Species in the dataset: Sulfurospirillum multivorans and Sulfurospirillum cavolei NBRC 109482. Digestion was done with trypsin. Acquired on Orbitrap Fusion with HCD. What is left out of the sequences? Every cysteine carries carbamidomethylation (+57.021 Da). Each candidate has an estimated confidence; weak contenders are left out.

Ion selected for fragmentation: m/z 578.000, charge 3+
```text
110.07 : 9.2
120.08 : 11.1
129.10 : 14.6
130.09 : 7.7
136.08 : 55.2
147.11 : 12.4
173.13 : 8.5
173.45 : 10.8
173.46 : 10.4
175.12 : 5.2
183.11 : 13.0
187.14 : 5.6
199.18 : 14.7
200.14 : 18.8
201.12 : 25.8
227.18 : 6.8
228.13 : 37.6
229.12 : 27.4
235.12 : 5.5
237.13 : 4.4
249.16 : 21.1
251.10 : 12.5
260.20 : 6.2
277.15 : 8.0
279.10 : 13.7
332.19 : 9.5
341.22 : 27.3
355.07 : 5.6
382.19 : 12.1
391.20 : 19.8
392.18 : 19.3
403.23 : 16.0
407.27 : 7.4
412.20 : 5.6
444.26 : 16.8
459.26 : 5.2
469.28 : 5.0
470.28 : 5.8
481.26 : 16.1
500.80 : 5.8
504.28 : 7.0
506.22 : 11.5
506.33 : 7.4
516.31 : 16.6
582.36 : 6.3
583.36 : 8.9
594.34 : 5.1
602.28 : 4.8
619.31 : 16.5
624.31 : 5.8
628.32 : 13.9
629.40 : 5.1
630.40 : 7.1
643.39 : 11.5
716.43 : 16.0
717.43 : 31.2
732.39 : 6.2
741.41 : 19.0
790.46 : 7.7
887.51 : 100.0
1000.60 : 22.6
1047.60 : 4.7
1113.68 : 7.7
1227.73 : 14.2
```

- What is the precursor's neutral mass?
  1730.978 Da. Working: subtract the proton mass 1.00728 from the m/z, then multiply by 3.

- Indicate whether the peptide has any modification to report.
  No, nothing to report.

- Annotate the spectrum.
  147.11 y1 +K, 260.20 y2 +L, 407.27 y3 +F, 506.33 y4 +V, 643.39 y5 +H, 790.46 y6 +F, 887.51 y7 +P, 444.26 y7 2+, 1000.60 y8 +L, 500.80 y8 2+, 1113.68 y9 +L, 1227.73 y10 +N, 229.12 b2 +ID, 392.18 b3 +Y, 619.31 b5 +IN, 732.39 b6 +L, 129.10 y1-H2O, 130.09 y1-NH3, 602.28 b5-NH3, 201.12 a2, 199.18 int. LL-CO, 200.14 int. IN-CO, 227.18 int. LL, 228.13 int. IN, 237.13 int. HV, 249.16 int. YI-CO, 251.10 int. DY-CO, 277.15 int. YI, 279.10 int. DY, 341.22 int. INL, 382.19 int. PFH, 391.20 int. YIN, 481.26 int. PFHV, 504.28 int. YINL, 506.22 int. DYIN, 628.32 int. PFHVF, 741.41 int. PFHVFL, 110.07 imm. H, 120.08 imm. F, 136.08 imm. Y

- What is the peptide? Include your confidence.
  IDYINLLPFHVFLK
Certainty: 0.99

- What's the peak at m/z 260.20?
  The ion y2 accounts for m/z 260.20: the last 2 residues (LK), charge 1+.

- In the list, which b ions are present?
  b2, b3, b5 and b6.

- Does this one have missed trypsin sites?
  No missed sites.